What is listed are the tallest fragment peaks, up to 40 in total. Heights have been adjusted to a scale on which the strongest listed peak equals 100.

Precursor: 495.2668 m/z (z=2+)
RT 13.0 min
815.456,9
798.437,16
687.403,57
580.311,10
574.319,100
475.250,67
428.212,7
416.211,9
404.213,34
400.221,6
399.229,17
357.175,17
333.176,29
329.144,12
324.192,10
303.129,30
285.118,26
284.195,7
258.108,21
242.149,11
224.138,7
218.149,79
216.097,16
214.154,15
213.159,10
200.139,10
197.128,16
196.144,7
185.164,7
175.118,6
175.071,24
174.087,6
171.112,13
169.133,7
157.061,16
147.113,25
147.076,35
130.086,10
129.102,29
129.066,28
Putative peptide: SSQIVAADAK
Posterior probability: 0.99
Calculated mass: 988.5189 Da; Mass error: +0.1 ppm; Explained intensity: 87%; Backbone bonds with an ion: 8 of 9; Peptide ends: one end was not made by the enzyme
Fragment assignments: 147.113 = y(1) | 218.149 = y(2) | 333.176 = y(3) | 404.213 = y(4) | 475.250 = y(5) | 574.319 = y(6) | 687.403 = y(7) | 815.456 = y(8) | 175.071 = b(2) | 303.129 = b(3) | 416.211 = b(4) | 129.102 = y(1)-H2O | 130.086 = y(1)-NH3 | 200.139 = y(2)-H2O | 798.437 = y(8)-NH3 | 399.229 = y(8)-H2O 2+ | 157.061 = b(2)-H2O | 285.118 = b(3)-H2O | 147.076 = a(2) | 171.112 = VA internal | 185.164 = IV-CO internal | 213.159 = IV internal | 214.154 = QI-CO internal | 216.097 = SQ internal | 242.149 = QI internal | 258.108 = AAD internal | 284.195 = IVA internal | 329.144 = AADA internal | 357.175 = VAAD internal

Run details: Cleaved with trypsin. MS2 spectra: HCD, acquired on Q Exactive.